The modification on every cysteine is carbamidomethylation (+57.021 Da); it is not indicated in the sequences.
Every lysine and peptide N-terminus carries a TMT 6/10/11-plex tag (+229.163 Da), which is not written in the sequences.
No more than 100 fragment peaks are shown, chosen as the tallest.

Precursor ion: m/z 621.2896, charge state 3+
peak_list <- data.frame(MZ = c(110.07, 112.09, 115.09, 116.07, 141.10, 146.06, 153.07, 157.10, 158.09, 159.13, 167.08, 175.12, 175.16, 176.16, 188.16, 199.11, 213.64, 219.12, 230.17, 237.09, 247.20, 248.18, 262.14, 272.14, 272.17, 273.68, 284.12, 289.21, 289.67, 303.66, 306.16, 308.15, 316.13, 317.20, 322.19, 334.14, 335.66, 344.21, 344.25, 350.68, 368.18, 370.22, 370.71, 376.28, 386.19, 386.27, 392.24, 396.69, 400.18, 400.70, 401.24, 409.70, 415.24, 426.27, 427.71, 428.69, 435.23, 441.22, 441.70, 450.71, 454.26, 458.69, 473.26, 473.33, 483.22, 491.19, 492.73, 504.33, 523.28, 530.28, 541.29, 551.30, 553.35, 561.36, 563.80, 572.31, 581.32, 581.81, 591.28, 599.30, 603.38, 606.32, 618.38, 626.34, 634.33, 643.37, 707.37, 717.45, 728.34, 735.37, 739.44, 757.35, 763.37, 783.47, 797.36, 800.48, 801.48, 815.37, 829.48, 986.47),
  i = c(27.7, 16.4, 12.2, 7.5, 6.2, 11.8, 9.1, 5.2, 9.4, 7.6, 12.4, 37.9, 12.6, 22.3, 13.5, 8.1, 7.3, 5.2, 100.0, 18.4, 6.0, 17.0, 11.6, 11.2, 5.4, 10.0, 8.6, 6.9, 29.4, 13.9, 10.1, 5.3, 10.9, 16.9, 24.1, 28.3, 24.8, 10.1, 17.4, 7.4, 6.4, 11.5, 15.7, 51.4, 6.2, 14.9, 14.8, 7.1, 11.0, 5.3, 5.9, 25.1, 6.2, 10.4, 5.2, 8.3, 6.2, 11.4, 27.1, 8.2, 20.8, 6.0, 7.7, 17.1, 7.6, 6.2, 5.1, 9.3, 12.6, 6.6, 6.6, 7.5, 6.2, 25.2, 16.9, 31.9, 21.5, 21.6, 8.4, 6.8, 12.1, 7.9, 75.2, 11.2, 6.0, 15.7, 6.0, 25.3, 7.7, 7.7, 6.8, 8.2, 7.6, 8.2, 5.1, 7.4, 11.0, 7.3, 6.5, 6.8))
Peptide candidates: {"SHS[+79.9663]M[+15.9949]ETM[+15.9949]VGGQK": "98%"}
PTMs: phosphorylation on S3, oxidation on M4 and oxidation on M7
Molecular formula: C67[13C]8H127N18[15N]2O28PS2
Precursor mass error: -2.5 ppm
Intensity explained: 32%
Bonds covered: 7 of 11
Order taken from the database: S3-M7
Peak assignments:
whole tag 230.17
y4 618.38
y1 376.28
imm(H) 110.07
y5 717.45
y3 561.36
b4-H3PO4^2 335.66
b2 454.26
b1 317.20
b3-H3PO4 523.28
b3-H3PO4^2 262.14
b5-H3PO4^2 400.18
a2 426.27
y2 504.33
b6-H3PO4^2 450.71
y6-CH4SO 800.48
a1 289.21

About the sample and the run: Organism of origin: Homo sapiens. Sample conditions: strain: KKU-100; material: biliary tract cancer cells; extract: IMAC phosphopeptide enrichment. Protease used: trypsin. The measurements were made on Q Exactive.